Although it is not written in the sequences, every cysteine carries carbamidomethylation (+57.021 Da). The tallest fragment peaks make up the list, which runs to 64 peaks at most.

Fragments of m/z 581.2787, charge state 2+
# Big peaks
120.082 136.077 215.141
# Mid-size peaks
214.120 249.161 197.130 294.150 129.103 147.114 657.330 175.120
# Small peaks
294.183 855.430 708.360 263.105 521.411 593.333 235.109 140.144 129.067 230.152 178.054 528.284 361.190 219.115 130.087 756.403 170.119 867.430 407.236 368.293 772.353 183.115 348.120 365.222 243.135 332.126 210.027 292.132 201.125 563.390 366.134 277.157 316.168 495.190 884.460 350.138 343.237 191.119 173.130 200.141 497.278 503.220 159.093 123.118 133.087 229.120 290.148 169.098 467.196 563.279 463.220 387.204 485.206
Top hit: EIFDSYIM[+15.9949]K (0.99)
Molecular formula: C53H80N10O17S
Theoretical neutral mass: 1160.5424 Da
Precursor error: +0.4 ppm
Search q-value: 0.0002
Protein's organism: Homo sapiens
Measured neutral mass: 1160.543 Da
Stretches of unproven order: E1-I2, S5-Y6
Annotation:
  120.082 immonium F
  129.103 y1-H2O
  130.087 y1-NH3
  136.077 immonium Y
  147.114 y1
  215.141 a2
  230.152 y2-CH4SO
  235.109 int FD-CO
  243.135 b2
  249.161 int YI-CO
  263.105 int FD
  277.157 int YI
  294.150 y2
  332.126 int FDS-H2O
  343.237 y3-CH4SO
  348.120 int DSY-H2O
  350.138 int FDS
  366.134 int DSY
  407.236 y3
  463.220 int IFDS
  593.333 y5-CH4SO
  657.330 y5
  708.360 y6-CH4SO
  772.353 y6
  855.430 y7-CH4SO

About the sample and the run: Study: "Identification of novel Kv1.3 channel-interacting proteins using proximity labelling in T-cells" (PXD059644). The material is from Homo sapiens. Recorded for this sample: strain: Jurkat clone E6-1; material: cells; medium: RPMI-1640 with 10% FBS. The sample was digested using trypsin. Instrument = Q Exactive. Peaks come from MaxQuant's processed lists, in which most multiply charged fragments are given as 1+.